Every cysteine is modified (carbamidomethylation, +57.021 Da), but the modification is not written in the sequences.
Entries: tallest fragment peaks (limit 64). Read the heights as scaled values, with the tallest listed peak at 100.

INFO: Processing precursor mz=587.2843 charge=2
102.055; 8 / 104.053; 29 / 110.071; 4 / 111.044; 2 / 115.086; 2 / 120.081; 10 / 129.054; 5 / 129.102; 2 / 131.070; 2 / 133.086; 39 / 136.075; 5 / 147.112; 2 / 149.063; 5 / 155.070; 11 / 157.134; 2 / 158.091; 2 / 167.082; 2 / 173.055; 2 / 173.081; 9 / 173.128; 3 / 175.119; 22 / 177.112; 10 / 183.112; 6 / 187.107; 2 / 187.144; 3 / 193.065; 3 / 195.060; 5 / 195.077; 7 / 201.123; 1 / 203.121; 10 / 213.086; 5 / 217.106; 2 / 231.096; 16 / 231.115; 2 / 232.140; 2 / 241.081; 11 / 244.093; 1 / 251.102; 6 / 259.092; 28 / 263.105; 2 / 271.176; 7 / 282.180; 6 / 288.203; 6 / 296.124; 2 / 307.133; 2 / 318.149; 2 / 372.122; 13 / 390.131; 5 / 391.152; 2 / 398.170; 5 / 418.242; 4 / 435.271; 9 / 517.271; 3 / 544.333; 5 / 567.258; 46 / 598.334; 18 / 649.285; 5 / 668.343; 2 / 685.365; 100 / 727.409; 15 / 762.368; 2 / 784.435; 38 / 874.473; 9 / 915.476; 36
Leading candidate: EEMVSYFLR (0.99)
PTMs: none | Calculated monoisotopic mass: 1172.5536 Da | Precursor mass error: +0.4 ppm | Intensity explained: 63% | Observed mass: 1172.554 Da
Peak assignments:
102.055; 8 a1 / 104.053; 29 immonium M / 110.071; 4 unknown / 111.044; 2 unknown / 115.086; 2 unknown / 120.081; 10 immonium F / 129.054; 5 unknown / 129.102; 2 unknown / 131.070; 2 unknown / 133.086; 39 unknown / 136.075; 5 immonium Y / 147.112; 2 unknown / 149.063; 5 unknown / 155.070; 11 unknown / 157.134; 2 unknown / 158.091; 2 y1-NH3 / 167.082; 2 unknown / 173.055; 2 unknown / 173.081; 9 unknown / 173.128; 3 unknown / 175.119; 22 y1 / 177.112; 10 unknown / 183.112; 6 unknown / 187.107; 2 internal VS / 187.144; 3 unknown / 193.065; 3 unknown / 195.060; 5 unknown / 195.077; 7 unknown / 201.123; 1 unknown / 203.121; 10 internal MV-CO / 213.086; 5 unknown / 217.106; 2 unknown / 231.096; 16 a2 / 231.115; 2 internal MV / 232.140; 2 unknown / 241.081; 11 b2-H2O / 244.093; 1 unknown / 251.102; 6 internal SY / 259.092; 28 b2 / 263.105; 2 unknown / 271.176; 7 y2-NH3 / 282.180; 6 unknown / 288.203; 6 y2 / 296.124; 2 unknown / 307.133; 2 unknown / 318.149; 2 internal MVS / 372.122; 13 b3-H2O / 390.131; 5 b3 / 391.152; 2 unknown / 398.170; 5 internal SYF / 418.242; 4 y3-NH3 / 435.271; 9 y3 / 517.271; 3 unknown / 544.333; 5 unknown / 567.258; 46 unknown / 598.334; 18 y4 / 649.285; 5 unknown / 668.343; 2 y5-NH3 / 685.365; 100 y5 / 727.409; 15 unknown / 762.368; 2 unknown / 784.435; 38 y6 / 874.473; 9 unknown / 915.476; 36 y7

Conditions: The sample under study is from Homo sapiens. The sample: strain: peripheral blood mononuclear cells; material: whole cell lysate; extract: affinity pull-down on immobilised UNC0965 (biotinylated UNC0638). The protease used was trypsin. The spectra were recorded on Q Exactive. Note that fragments of known charge are reported as if singly charged.